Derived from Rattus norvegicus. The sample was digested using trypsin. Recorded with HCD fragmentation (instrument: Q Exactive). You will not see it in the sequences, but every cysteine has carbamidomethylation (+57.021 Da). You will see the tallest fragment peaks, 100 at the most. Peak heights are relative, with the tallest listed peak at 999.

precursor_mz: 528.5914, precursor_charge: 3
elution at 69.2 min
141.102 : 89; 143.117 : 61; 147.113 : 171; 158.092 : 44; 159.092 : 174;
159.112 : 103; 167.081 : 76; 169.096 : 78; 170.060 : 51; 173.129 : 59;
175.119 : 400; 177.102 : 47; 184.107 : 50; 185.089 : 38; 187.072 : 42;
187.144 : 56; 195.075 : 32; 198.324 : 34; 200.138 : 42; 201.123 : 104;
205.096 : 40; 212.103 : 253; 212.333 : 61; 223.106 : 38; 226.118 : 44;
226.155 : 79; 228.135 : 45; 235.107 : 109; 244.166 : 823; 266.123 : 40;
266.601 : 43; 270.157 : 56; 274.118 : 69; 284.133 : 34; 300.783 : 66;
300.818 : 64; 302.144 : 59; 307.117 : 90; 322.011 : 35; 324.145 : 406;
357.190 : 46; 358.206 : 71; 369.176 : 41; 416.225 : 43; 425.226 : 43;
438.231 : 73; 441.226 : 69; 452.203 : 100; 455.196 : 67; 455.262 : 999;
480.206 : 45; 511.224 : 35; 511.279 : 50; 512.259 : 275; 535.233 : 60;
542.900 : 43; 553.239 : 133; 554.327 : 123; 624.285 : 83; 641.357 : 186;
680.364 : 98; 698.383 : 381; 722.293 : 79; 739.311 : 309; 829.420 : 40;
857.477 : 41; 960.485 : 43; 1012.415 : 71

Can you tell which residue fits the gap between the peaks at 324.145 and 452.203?
Taking the difference yields 128.058, in agreement with glutamine (Q), residue mass 128.059.

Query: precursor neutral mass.
Take the m/z, subtract 1.00728, multiply what remains by 3, and you get 1582.752 Da.

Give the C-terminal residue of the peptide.
Lysine (K).

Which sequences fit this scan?
WHQTADFGSVPNPK 99%

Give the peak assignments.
{"y1": 147.11, "imm W": 159.09, "internal FG-CO": 177.10, "internal PN-CO": 184.11, "internal AD": 187.07, "internal FG": 205.10, "internal PN": 212.10, "y2-H2O": 226.16, "y4^2": 228.14, "y2": 244.17, "internal HQ": 266.12, "b2": 324.15, "y3": 358.21, "y4-NH3": 438.23, "b3": 452.20, "y4": 455.26, "b4-H2O": 535.23, "y5": 554.33, "b5": 624.29, "y6": 641.36, "y7-H2O": 680.36, "y7": 698.38, "b6-NH3": 722.29, "b6": 739.31, "y9": 960.49, "b9-H2O": 1012.42}